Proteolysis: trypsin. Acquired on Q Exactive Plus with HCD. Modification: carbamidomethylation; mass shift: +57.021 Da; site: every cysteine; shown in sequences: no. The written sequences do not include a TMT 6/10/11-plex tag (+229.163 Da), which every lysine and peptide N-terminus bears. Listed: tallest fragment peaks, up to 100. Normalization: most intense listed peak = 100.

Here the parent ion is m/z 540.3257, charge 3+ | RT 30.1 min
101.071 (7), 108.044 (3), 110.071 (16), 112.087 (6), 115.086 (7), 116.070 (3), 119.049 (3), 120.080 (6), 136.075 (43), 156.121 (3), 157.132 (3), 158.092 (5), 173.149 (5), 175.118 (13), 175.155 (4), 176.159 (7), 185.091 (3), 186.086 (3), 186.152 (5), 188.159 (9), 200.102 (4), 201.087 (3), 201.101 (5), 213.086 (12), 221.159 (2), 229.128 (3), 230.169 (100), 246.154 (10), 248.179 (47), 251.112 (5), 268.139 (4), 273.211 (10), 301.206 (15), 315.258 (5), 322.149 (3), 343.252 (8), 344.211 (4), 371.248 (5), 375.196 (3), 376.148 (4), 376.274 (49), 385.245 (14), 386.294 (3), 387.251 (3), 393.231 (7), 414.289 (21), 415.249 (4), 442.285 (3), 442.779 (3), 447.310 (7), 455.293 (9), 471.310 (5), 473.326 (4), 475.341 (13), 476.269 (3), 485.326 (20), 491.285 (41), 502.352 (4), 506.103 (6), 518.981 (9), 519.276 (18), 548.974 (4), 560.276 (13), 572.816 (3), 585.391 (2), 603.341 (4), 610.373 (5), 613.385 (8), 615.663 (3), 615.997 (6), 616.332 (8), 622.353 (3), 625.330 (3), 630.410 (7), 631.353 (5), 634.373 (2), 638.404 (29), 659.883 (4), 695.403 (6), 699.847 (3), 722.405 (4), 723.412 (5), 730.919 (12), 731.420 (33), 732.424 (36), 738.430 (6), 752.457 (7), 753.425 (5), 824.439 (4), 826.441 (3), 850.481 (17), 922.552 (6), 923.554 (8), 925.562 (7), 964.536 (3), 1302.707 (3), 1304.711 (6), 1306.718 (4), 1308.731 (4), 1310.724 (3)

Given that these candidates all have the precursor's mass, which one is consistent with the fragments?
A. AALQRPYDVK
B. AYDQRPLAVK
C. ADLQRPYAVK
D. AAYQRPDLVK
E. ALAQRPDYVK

Select E (ALAQRPDYVK).

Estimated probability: 99%
Peaks accounted for: 101.071: imm. Q, 112.087: imm. R-NH3, 136.075: imm. Y, 230.169: intact tag, 273.211: a(1)+, 301.206: b(1)+, 376.148: int PDY, 376.274: y(1)+, 385.245: b(5)++, 386.294: a(2)+, 414.289: b(2)+, 475.341: y(2)+, 485.326: b(3)+, 491.285: b(7)++, 572.816: b(8)++, 585.391: a(4)+, 603.341: y(8)++, 613.385: b(4)+, 622.353: b(9)++, 638.404: y(3)+, 659.883: y(9)++, 752.457: b(5)-NH3+, 753.425: y(4)+, 850.481: y(5)+, 964.536: b(7)-NH3+